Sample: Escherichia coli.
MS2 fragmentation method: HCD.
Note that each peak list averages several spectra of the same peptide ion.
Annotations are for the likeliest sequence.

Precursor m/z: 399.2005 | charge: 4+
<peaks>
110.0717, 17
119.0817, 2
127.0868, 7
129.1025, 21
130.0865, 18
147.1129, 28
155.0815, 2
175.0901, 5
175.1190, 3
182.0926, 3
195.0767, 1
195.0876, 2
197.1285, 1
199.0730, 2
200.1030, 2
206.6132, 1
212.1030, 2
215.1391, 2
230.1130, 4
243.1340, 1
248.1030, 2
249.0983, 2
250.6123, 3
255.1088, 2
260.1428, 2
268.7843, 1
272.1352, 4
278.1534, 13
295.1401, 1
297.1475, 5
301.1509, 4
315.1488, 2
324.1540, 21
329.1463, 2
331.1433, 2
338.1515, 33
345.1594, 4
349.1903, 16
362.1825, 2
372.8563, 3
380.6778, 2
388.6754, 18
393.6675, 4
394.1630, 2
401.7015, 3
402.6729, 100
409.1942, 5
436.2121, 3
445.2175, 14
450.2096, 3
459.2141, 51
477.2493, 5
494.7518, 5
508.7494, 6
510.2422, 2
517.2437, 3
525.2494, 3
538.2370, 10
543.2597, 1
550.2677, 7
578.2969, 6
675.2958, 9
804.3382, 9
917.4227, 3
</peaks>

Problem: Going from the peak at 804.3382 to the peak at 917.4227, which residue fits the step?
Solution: The gap equals 113.0845 and corresponds to leucine or isoleucine (L/I), which has a residue mass of 113.0841.

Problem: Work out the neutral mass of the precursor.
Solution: The calculation (m/z − 1.00728) × 4 returns 1592.773 Da.

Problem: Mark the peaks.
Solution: {"y1": 147.11, "y2": 278.15, "y3": 349.19, "y4": 477.25, "y5": 578.30, "b2": 272.14, "b3": 409.19, "b4": 538.24, "b5": 675.30, "b5^2+": 338.15, "b6": 804.34, "b6^2+": 402.67, "b6^3+": 268.78, "b7": 917.42, "b7^2+": 459.21, "b8^2+": 508.75, "y1-H2O": 129.10, "y1-NH3": 130.09, "y2-H2O": 260.14, "b2-NH3": 255.11, "b5-H2O^2+": 329.15, "b6-H2O^2+": 393.67, "b6-NH3^2+": 394.16, "b7-H2O^2+": 450.21, "b9-H2O^2+": 550.27, "a4": 510.24, "internal-QA": 200.10, "internal-TQ-H2O": 212.10, "internal-EL-CO": 215.14, "internal-TQ": 230.11, "internal-EL": 243.13, "internal-TQA": 301.15, "internal-QAM": 331.14, "Imm-H": 110.07}

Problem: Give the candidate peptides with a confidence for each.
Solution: DRHEHELVTQAMK
Assignment confidence: firm

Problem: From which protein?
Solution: Isochorismate synthase EntC (entC, P0AEJ2), residues 238 to 250.

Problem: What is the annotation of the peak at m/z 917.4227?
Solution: The peak at m/z 917.4227 is b7: the first 7 residues (DRHEHEL), charge 1+.